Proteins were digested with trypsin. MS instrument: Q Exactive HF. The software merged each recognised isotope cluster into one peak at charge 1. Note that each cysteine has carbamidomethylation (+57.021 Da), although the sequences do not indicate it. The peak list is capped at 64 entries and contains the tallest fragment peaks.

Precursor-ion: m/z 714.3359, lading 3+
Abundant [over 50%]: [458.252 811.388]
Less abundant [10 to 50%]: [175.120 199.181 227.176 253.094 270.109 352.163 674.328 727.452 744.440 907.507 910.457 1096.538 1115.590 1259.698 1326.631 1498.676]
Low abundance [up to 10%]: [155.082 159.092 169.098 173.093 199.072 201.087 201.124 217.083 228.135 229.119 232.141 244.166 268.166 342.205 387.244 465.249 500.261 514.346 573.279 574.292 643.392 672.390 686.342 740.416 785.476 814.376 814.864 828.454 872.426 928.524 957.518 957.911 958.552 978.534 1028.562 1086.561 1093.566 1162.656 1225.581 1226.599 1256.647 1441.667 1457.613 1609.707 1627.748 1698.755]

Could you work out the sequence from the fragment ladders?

For the precursor at m/z 714.3359 in charge state 3+, the neutral mass is 2139.986 Da.

y ladder from the C-terminus, baseline water + proton = 19.018:
y1 175.120: +156.102 = R
y3 458.252: +283.132 = maybe P + W; order not shown
y4 573.279: +115.027 = D
y5 674.328: +101.049 = T
y6 811.388: +137.060 = H
y7 910.457: +99.069 = V
y8 1096.538: +186.081 = W
y9 1225.581: +129.043 = E
y10 1326.631: +101.050 = T
y11 1441.667: +115.036 = D
y12 1498.676: +57.009 = G
y14 1698.755: +200.079 = maybe A + E; order not shown
MH+ minus the last y ion: 442.24 = a stretch that the mass alone does not identify

b-ion ladder, read starting at the N-terminus, from a single proton (1.007):
b2 227.176: +226.169 = possibly L/I + L/I
b3 342.205: +115.029 = D

Given the precursor mass, the b ion at 342.205 and the y ion at 1698.755 break bonds that are 101.04 apart: T

The steps fix <226.169>DT<200.079>GDTEWVHTD<283.132>R, where a mass stands for residues that they leave open.

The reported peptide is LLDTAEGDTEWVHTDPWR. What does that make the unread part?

LL accounts for the 226.169 gap (calc. 226.168).
AE accounts for the 200.079 gap (calc. 200.080).
PW accounts for the 283.132 gap (calc. 283.132).
Total: 2139.986 Da calculated, 2139.986 Da from the precursor.

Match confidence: high, 99%
Peak labels: 155.082 (int(TA-H2O)); 159.092 (imm W); 173.093 (int(TA)); 175.120 (y_1); 199.072 (int(DT-H2O)); 199.181 (a_2); 201.087 (int(AE)); 201.124 (int(LD-CO)); 217.083 (int(DT)); 227.176 (b_2); 229.119 (int(LD)); 342.205 (b_3); 458.252 (y_3); 573.279 (y_4); 674.328 (y_5); 811.388 (y_6); 910.457 (y_7); 957.911 (y_16++); 1096.538 (y_8); 1225.581 (y_9); 1326.631 (y_10); 1441.667 (y_11); 1498.676 (y_12); 1609.707 (y_13-H2O); 1698.755 (y_14)